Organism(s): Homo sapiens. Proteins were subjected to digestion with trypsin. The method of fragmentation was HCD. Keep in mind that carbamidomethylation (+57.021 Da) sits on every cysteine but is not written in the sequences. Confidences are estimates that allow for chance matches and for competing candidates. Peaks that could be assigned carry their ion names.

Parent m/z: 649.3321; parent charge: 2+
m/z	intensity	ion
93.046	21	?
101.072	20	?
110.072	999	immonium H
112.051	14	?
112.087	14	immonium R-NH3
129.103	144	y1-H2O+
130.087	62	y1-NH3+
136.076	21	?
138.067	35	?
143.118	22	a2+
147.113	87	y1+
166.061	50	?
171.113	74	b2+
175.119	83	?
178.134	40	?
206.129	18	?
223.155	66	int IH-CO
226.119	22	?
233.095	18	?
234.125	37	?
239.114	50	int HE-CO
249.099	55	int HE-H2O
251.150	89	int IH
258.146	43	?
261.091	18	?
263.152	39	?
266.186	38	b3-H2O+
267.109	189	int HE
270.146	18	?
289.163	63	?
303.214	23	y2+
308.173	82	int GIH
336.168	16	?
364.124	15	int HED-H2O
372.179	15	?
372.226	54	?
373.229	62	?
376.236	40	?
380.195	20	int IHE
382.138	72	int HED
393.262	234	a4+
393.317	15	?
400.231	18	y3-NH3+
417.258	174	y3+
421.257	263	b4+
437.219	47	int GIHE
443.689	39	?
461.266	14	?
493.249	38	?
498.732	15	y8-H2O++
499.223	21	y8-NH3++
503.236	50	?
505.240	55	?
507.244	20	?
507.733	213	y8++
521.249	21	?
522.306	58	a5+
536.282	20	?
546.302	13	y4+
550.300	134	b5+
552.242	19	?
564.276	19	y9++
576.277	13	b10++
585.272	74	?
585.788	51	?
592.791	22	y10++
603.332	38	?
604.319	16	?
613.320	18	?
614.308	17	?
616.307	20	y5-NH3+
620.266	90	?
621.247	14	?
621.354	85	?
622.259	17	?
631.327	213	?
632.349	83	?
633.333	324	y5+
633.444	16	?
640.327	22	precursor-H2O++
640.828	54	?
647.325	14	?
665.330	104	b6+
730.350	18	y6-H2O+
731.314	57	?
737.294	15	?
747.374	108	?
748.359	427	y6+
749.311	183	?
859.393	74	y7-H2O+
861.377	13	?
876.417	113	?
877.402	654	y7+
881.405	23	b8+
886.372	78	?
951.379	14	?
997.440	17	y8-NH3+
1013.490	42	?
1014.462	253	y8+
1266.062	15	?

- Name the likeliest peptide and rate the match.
  LGIHEDSQ[Deamidated]NRK
Confidence: 99%

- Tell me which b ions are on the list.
  b2, b4, b5, b6, b8 and b10.

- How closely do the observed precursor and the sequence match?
  The theoretical value, m/z 649.3284, yields a relative error of +5.7 ppm.

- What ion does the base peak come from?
  The ion observed at m/z 110.072 is immonium H. It represents the immonium ion of histidine.

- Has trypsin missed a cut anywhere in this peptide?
  1; cleavage was missed after R10.